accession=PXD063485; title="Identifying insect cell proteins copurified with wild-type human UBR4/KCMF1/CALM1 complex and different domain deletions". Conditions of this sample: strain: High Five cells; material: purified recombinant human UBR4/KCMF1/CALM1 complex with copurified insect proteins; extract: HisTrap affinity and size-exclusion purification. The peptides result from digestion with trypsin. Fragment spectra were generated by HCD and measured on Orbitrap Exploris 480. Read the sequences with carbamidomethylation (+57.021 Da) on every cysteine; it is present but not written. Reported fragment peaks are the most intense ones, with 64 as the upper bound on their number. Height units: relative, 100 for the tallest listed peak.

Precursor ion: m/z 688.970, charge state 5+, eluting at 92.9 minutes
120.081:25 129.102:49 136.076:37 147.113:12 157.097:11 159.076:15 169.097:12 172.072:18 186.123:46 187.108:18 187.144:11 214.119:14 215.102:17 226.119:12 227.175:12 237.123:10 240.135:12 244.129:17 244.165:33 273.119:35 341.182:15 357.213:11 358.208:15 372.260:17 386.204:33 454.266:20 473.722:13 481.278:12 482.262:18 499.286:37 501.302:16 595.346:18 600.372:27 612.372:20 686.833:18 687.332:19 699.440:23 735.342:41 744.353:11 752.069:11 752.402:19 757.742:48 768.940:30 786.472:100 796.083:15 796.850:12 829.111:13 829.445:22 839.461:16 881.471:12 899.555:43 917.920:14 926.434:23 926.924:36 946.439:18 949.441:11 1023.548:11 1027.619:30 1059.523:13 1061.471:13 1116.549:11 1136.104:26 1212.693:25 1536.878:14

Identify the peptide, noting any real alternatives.
TGNLLLTSGVVDPQTGHVDPNLGQQISVVEKPK
Reliability: 99%
Next best: none

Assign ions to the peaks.
129.102 = y1-H2O | 147.113 = y1 | 157.097 = int GV | 159.076 = b2 | 169.097 = int SV-H2O | 172.072 = int GN | 187.108 = int SV | 215.102 = int VD | 226.119 = int PQ | 227.175 = int LL | 244.129 = int SGV | 244.165 = y2 | 273.119 = b3 | 357.213 = int VEK | 358.208 = a4 | 372.260 = y3 | 386.204 = b4 | 454.266 = int VEKP | 481.278 = b5-H2O | 482.262 = b5-NH3 | 499.286 = b5 | 501.302 = y4 | 595.346 = b6-NH3 | 600.372 = y5 | 612.372 = b6 | 699.440 = y6 | 757.742 = y21³⁺ | 768.940 = y14²⁺ | 786.472 = y7 | 796.083 = y22³⁺ | 829.111 = y23³⁺ | 829.445 = y23³⁺ M+1 | 839.461 = b9-H2O | 899.555 = y8 | 1023.548 = y19²⁺ | 1027.619 = y9 | 1136.104 = y21²⁺ | 1212.693 = y11 | 1536.878 = y14

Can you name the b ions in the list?
b2, b3, b4, b5 and b6.

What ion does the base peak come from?
The ion observed at m/z 786.472 is y7. It represents the last 7 residues (SVVEKPK), charge 1+.

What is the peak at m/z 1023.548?
Ion y19²⁺ is the peak at m/z 1023.548: the last 19 residues (TGHVDPNLGQQISVVEKPK), charge 2+.

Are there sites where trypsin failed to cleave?
Count: 0.